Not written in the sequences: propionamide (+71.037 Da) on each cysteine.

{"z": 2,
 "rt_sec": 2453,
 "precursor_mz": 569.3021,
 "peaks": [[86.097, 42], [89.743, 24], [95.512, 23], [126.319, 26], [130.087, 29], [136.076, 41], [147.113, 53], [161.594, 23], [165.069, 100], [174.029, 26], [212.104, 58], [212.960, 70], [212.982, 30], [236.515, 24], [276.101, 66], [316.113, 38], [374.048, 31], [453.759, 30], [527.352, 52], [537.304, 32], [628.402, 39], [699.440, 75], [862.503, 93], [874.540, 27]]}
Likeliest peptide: M(+15.99)QYATGPLLK 99%
Modifications: oxidation on M1 | Calculated monoisotopic mass: 1136.5900 Da | Precursor mass error: -0.3 ppm | Share of listed intensity explained: 55% | Bond coverage: 5 of 9 | Source protein: Thioredoxin reductase-like selenoprotein T (SELENOT, A6QP01) | Residues: 33-42 | Observed mass: 1136.590 Da
Peak assignments:
y8+	862.503
y7+	699.440
b2+	276.101
b2-CH4SO+	212.104
y1+	147.113
y5+	527.352
immonium L/I	86.097
immonium Y	136.076
y6+	628.402
precursor-CH4SO++	537.304
y1-NH3+	130.087

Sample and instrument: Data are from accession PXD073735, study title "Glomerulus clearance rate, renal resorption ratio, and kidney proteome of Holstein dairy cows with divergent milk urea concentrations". Species of origin: Bos taurus. Sample details: strain: German Holstein; material: kidney cortex and medulla; medium: total mixed ration, 15% crude protein. Digestion enzyme: trypsin. Instrument of acquisition: Q Exactive HF.